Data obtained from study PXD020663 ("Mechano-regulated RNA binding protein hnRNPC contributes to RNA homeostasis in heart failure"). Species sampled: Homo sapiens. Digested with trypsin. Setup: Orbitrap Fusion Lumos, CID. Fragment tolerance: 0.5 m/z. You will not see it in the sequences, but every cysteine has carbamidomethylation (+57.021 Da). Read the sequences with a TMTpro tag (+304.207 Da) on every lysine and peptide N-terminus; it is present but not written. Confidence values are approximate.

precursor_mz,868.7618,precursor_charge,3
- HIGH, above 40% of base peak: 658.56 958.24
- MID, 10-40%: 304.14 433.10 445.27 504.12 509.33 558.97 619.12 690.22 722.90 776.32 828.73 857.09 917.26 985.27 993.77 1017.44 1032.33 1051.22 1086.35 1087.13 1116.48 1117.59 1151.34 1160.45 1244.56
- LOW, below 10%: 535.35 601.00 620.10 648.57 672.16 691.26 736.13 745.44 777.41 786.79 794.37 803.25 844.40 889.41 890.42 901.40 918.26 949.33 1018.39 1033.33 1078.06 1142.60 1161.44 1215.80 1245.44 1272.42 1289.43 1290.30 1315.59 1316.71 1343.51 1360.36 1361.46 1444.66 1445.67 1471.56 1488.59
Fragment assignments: 304.14 = y2 +ER | 433.10 = y3 +E | 504.12 = y4 +A | 619.12 = y5 +D | 690.22 = y6 +A | 803.25 = y7 +L | 917.26 = y8 +N | 1032.33 = y9 +D | 1160.45 = y10 +Q | 1289.43 = y11 +E | 1360.36 = y12 +A | 1488.59 = y13 +Q | 794.37 = y14^2 +V | 776.32 = b4 | 889.41 = b5 +L | 445.27 = b5^2 | 1017.44 = b6 +Q | 509.33 = b6^2 | 1116.48 = b7 +V | 558.97 = b7^2 | 1244.56 = b8 +Q | 1315.59 = b9 +A | 658.56 = b9^2 | 1444.66 = b10 +E | 722.90 = b10^2 | 786.79 = b11^2 +Q | 844.40 = b12^2 +D | 901.40 = b13^2 +N | 958.24 = b14^2 +L | 993.77 = b15^2 +A | 1051.22 = b16^2 +D | 1086.35 = b17^2 +A | 1151.34 = b18^2 +E | 1272.42 = y11-NH3 | 1343.51 = y12-NH3 | 1471.56 = y13-NH3 | 620.10 = y5 M+1 | 691.26 = y6 M+1 | 777.41 = b4 M+1 | 890.42 = b5 M+1 | 918.26 = y8 M+1 | 1018.39 = b6 M+1 | 1033.33 = y9 M+1 | 1117.59 = b7 M+1 | 1161.44 = y10 M+1 | 1245.44 = b8 M+1 | 1290.30 = y11 M+1 | 1316.71 = b9 M+1 | 1361.46 = y12 M+1 | 1445.67 = b10 M+1
Best match: N(deam)DLQLQVQAEQDNLADAEER (fairly confident)
Molecular formula: C101[13C]7H175N29[15N]2O43
Calculated mass: 2603.2636 Da
Backbone bonds with an ion: 15 of 19
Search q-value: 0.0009
Source protein: Myosin-7 (MYH7, P12883)
Neutral mass: 2603.264 Da